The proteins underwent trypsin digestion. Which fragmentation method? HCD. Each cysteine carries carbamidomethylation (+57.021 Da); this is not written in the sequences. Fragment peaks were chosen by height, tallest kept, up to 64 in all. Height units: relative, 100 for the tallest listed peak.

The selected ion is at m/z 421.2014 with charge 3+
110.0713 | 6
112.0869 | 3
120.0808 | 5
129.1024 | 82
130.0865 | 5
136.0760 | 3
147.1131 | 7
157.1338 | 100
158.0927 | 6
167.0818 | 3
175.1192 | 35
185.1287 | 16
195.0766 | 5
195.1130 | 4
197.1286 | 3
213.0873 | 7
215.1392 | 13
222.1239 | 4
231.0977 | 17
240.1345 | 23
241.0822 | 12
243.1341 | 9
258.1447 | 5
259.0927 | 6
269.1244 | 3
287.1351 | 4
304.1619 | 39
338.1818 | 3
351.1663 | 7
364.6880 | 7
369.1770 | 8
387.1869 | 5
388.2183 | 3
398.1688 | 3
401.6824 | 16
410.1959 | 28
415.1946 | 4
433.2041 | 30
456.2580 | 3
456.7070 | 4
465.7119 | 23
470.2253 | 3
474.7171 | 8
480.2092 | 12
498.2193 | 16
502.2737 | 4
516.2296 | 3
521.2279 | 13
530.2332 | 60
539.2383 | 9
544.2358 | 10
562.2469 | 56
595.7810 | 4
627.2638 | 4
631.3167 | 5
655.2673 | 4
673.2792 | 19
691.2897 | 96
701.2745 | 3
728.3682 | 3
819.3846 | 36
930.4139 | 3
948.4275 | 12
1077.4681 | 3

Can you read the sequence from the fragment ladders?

In neutral form, the 3+ precursor at m/z 421.2014 has a mass of 1260.582 Da.

y series (read from the C-terminus; start 19.018, water plus a proton):
y1 175.1192: +156.1014 = R
y2 304.1619: +129.0427 = E
y3 433.2041: +129.0422 = E
y4 562.2469: +129.0428 = E
y5 691.2897: +129.0428 = E
y6 819.3846: +128.0949 = K
y7 948.4275: +129.0429 = E
y8 1077.4681: +129.0406 = E
Last y ion to MH+: 184.12 = a gap consistent with A + L/I

From these steps alone: [184.12 Da]EEKEEEER.

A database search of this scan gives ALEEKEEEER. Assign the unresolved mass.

- AL: calculated 184.121, observed 184.12
Total: 1260.583 Da calculated, 1260.582 Da from the precursor.

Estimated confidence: very strong
What each peak is: 157.13 a2 | 691.29 y5 | 530.23 y8-18^2 | 562.25 y4 | 304.16 y2 | 819.38 y6 | 175.12 y1 | 433.20 y3 | 410.20 y6^2 | 240.13 int(EK-18) | 465.71 y7-18^2 | 673.28 y5-18 | 231.10 int(EE-28) | 401.68 y6-17^2 | 185.13 b2 | 215.14 int(LE-28) | 948.43 y7 | 241.08 int(EE-18) | 544.24 y4-18 | 243.13 int(LE) | 539.24 y8^2 | 369.18 int(EEK-18) | 474.72 y7^2 | 259.09 int(EE) | 158.09 y1-17 | 258.14 int(EK) | 387.19 int(EEK) | 595.78 y9^2 | 415.19 y3-18 | 287.14 y2-17 | 516.23 int(EEKE) | 1077.47 y8 | 930.41 y7-18 | 112.09 R-17 immonium